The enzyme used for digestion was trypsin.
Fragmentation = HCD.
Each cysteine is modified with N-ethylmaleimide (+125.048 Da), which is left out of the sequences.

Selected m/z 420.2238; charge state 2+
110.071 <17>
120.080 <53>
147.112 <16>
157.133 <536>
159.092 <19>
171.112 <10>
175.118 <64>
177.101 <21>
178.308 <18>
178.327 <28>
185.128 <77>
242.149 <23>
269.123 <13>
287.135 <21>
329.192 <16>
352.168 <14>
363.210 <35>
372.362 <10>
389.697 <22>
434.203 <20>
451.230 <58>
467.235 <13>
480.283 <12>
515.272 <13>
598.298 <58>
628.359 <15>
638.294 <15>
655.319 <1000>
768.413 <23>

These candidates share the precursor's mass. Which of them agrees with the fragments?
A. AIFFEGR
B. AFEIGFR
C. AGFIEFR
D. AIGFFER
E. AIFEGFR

D = AIGFFER. Match counts for b and y ions: 4 for A, 2 for B, 3 for C, 6 for D and 4 for E.

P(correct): 0.99
Fragment matches: y1 at 175.118 | y3 at 451.230 | y4 at 598.298 | y5 at 655.319 | b2 at 185.128 | b3 at 242.149 | y2-NH3 at 287.135 | y3-NH3 at 434.203 | y5-NH3 at 638.294 | a2 at 157.133 | internal IG at 171.112 | internal GFF at 352.168 | imm(F) at 120.080